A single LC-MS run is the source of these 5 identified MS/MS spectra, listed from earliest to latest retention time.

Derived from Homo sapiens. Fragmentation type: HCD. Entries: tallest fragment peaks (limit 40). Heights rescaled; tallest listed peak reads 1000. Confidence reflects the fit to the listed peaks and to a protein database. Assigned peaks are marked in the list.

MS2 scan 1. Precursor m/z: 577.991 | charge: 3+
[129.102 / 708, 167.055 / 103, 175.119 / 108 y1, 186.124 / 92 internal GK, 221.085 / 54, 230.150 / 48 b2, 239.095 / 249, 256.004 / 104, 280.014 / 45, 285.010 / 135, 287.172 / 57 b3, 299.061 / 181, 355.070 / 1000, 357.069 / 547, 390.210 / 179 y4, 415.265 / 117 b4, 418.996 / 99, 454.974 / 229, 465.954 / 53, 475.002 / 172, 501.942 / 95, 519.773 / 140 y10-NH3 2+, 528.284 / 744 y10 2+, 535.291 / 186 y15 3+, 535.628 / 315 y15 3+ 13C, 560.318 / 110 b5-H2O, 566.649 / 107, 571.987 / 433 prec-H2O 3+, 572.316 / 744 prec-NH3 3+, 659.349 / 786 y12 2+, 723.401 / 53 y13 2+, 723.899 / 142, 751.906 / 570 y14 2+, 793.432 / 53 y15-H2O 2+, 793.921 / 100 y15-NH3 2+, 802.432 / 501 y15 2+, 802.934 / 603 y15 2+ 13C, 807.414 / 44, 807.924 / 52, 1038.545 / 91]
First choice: KTGKYVPPSLRDGASR
Chance of being right: 90%
Bonds covered: 7 of 15
Precursor neutral mass: 1730.951 Da

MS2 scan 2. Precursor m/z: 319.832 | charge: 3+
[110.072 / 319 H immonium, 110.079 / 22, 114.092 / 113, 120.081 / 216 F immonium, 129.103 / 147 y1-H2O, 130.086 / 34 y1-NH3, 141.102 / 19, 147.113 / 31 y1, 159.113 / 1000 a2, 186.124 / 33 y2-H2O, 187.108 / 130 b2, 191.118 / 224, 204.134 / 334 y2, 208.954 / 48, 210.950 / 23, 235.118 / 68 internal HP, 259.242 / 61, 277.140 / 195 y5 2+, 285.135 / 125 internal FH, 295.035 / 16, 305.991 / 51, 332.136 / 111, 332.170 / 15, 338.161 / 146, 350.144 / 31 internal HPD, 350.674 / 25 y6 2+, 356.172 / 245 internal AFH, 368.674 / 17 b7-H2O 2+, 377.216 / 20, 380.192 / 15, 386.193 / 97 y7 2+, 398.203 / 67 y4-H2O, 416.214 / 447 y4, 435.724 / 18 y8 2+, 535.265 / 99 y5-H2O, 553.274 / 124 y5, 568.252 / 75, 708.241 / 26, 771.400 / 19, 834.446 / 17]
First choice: SVAFHPDGK
Chance of being right: 99%
Bonds covered: 7 of 8
Precursor neutral mass: 956.474 Da

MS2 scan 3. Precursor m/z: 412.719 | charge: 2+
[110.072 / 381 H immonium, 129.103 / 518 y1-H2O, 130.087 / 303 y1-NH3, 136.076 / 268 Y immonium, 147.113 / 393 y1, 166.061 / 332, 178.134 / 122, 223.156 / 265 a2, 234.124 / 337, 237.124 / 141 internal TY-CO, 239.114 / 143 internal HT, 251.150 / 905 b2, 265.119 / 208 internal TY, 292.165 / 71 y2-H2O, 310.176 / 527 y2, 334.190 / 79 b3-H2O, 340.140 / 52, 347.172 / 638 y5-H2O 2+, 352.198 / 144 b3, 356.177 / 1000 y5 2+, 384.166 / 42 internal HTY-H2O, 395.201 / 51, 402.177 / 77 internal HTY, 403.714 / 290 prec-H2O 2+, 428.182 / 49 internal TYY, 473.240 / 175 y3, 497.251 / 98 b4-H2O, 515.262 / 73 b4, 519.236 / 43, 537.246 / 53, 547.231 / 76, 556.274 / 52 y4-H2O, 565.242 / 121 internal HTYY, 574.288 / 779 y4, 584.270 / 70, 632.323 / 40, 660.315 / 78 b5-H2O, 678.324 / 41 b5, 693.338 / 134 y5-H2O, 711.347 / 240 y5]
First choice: LHTYYK
Chance of being right: 99%
Bonds covered: 5 of 5
Precursor neutral mass: 823.423 Da

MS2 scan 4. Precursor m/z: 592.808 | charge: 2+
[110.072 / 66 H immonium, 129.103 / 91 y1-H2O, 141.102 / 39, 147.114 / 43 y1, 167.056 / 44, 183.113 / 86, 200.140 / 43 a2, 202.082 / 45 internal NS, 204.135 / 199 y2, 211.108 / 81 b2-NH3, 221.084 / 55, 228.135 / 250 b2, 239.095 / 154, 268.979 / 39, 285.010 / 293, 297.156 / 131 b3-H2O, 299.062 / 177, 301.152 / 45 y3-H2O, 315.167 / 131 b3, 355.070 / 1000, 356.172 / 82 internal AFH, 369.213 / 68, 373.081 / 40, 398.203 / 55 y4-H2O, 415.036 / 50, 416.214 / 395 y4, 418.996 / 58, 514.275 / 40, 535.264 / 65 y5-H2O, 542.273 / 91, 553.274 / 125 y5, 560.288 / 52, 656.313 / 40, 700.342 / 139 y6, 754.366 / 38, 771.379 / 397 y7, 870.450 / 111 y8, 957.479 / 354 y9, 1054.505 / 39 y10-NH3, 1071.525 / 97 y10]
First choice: INSVAFHPDGK
Chance of being right: 99%
Bonds covered: 9 of 10
Precursor neutral mass: 1183.601 Da

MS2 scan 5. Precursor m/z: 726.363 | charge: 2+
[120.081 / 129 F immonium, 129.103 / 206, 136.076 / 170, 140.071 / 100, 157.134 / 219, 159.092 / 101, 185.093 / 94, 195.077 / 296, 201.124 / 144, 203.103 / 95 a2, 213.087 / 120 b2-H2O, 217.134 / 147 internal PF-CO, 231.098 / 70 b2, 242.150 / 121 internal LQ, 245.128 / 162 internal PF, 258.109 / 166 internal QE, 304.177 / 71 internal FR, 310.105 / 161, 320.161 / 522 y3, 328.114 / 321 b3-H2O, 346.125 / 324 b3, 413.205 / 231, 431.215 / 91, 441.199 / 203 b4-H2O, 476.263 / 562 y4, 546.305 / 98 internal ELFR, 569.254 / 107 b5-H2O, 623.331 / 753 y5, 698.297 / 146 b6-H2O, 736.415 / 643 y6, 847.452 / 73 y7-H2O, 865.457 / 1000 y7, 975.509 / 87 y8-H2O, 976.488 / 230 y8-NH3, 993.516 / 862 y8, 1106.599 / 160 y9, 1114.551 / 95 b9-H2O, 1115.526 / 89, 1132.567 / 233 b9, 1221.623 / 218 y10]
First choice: ETDLQELFRPFG
Chance of being right: 99%
Bonds covered: 8 of 11
Precursor neutral mass: 1450.711 Da